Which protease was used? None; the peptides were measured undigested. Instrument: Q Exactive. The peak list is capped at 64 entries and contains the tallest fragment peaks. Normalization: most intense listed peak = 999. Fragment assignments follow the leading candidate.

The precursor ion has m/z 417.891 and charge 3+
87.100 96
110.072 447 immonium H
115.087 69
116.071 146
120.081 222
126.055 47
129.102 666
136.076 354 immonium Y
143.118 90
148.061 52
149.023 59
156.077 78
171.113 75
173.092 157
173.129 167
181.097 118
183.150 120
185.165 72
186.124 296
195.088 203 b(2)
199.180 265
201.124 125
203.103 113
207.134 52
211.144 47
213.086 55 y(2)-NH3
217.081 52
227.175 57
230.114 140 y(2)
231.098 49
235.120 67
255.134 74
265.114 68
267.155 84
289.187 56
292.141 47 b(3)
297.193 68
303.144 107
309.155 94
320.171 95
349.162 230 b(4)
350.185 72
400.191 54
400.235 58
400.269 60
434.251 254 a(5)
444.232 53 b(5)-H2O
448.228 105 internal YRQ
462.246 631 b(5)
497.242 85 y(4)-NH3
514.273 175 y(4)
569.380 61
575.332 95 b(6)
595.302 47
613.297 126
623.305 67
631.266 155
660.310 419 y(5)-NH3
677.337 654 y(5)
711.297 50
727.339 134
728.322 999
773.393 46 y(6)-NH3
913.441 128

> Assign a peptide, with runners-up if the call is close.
{"HGPGLIYRQPN": "near certain, 99%"}

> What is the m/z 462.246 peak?
Identity of m/z 462.246: b(5) - the first 5 residues (HGPGL), charge 1+.

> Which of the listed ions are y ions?
y2, y4 and y5.

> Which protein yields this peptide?
Alpha-2-HS-glycoprotein (AHSG, P02765), residues 21 to 31.